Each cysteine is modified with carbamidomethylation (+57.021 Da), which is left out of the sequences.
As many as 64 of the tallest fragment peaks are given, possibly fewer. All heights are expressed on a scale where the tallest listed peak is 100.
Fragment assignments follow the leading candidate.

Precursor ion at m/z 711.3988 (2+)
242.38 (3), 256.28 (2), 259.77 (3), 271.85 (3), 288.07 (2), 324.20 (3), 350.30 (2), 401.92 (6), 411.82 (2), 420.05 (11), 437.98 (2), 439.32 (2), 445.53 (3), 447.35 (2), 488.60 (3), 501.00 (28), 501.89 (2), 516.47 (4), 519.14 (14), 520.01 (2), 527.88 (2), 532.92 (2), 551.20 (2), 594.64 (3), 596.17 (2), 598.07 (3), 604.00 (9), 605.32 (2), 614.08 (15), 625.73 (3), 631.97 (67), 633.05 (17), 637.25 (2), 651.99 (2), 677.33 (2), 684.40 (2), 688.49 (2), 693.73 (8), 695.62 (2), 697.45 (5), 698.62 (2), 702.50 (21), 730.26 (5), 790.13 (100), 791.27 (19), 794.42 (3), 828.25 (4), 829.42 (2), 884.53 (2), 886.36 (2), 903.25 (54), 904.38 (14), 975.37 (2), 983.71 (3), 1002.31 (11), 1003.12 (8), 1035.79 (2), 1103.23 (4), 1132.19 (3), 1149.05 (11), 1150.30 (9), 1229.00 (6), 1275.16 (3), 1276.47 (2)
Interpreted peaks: 790.13: y7, 903.25: y8 +I, 1002.31: y9 +V, 625.73: y11++ +TF, 420.05: b5, 519.14: b6 +V, 631.97: b7 +I, 828.25: b9 +PV, 975.37: b10 +F, 1103.23: b11 +Q, 401.92: b5-H2O, 501.00: b6-H2O, 614.08: b7-H2O, 604.00: a7, 501.89: b6-H2O iso1, 520.01: b6 iso1, 633.05: b7 iso1, 791.27: y7 iso1, 829.42: b9 iso1, 904.38: y8 iso1, 1003.12: y9 iso1
Putative IDs:
#1 GGGTFVIPVFQTAK, 0.99
Modified residues: none | Elemental formula: C67H104N16O18 | Mass error: +8.2 ppm | Backbone bonds with an ion: 7 of 13 | Species: Trichococcus patagoniensis | Neutral mass: 1420.783 Da | Order not shown by the fragments: T4-F5, P8-V9, T12-K14

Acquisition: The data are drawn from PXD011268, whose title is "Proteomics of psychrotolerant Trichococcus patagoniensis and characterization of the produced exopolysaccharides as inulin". Organism(s): Trichococcus patagoniensis. Sample details: strain: DSM 18806T; material: cells; treatment: growth at 0 °C; extract: French press lysate, in-gel tryptic digest; fraction: gel slice c. The digesting enzyme was trypsin. Measured on LTQ Orbitrap (CID). Fragment m/z values are accurate only to about 0.5.